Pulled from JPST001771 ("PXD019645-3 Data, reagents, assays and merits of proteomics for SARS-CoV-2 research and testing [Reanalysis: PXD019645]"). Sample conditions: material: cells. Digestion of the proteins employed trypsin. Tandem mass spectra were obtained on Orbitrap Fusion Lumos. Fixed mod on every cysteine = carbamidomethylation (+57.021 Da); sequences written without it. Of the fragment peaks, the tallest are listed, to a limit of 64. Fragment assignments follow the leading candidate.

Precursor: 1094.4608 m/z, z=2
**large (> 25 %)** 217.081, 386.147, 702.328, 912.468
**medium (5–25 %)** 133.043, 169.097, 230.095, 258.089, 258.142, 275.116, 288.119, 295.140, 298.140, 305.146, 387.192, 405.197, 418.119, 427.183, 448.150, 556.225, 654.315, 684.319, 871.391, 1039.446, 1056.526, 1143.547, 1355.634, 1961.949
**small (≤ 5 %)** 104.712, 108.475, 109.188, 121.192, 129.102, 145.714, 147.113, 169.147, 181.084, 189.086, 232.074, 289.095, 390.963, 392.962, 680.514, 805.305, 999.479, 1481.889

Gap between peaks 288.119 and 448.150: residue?
Gap of 160.031 observed, consistent with residue mass 160.031 for cysteine (C) with carbamidomethylation.

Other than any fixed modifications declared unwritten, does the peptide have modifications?
The answer is no.

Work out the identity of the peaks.
y1 147.113
y3 405.197
y6 702.328
y8 912.468
y10 1056.526
y11 1143.547
y13 1355.634
b2 217.081
b3 288.119
b4 448.150
y1-18 129.102
y2-18 258.142
y3-18 387.192
y6-18 684.319
a2 189.086
internal PA 169.097
internal CP-28 230.095
internal AC 232.074
internal CP 258.089
internal CQ 289.095
internal PAE 298.140
internal PCQ 386.147
internal CPC 418.119
internal PAEE 427.183
internal PAEEE 556.225
Imm-C(cam) 133.043

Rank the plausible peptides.
SEACPCQPDSGSPLPAEEEK
Confidence: confident
Alternative assignments: none close